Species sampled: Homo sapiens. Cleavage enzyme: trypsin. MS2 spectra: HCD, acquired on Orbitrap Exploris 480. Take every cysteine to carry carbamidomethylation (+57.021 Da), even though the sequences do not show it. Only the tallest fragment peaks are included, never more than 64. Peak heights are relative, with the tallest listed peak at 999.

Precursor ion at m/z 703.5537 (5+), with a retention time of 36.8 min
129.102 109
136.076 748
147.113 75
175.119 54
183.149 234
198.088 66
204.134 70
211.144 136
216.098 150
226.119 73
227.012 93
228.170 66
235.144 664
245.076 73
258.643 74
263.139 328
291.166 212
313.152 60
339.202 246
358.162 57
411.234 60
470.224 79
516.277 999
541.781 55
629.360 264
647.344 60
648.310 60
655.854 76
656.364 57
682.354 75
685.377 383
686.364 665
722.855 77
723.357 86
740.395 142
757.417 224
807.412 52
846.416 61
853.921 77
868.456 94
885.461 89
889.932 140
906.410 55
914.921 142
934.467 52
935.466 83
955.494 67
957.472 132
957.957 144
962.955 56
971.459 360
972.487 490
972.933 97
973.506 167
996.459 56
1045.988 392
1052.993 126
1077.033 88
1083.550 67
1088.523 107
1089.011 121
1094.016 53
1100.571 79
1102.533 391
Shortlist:
- VYYSYSQISHKHNVPDDGLPLQSQQLPQSGK (confidence 90%)
Formula: C156H237N43O50; Matched intensity: 59%; Cleavages seen: 11 of 30; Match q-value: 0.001; From protein: Tuftelin-interacting protein 11 (TFIP11, Q9UBB9); Organism: Homo sapiens; Observed mass: 3512.732 Da; Order taken from the database: V1-Y2, Y3-V14, P15-G18, P20-L21, Q22-Q24, P27-Q28
Peak identities:
* 129.10 = y1-H2O
* 136.08 = Y immonium
* 147.11 = y1
* 183.15 = internal LP-CO
* 198.09 = internal SQ-H2O
* 204.13 = y2
* 211.14 = internal LP
* 216.10 = internal SQ
* 226.12 = internal PQ
* 235.14 = a2
* 258.64 = y5++
* 263.14 = b2
* 291.17 = y3
* 313.15 = internal PQS
* 339.20 = internal PLQ
* 516.28 = y5
* 541.78 = y10-H2O++
* 629.36 = y6
* 647.34 = y12-NH3++
* 655.85 = y12++
* 682.35 = internal PLQSQQ
* 740.40 = y7-NH3
* 757.42 = y7
* 853.92 = b14++
* 868.46 = y8-NH3
* 955.49 = y9-NH3
* 1045.99 = b18++
* 1083.55 = y10-NH3
* 1094.02 = b19-NH3++
* 1100.57 = y10
* 1102.53 = b19++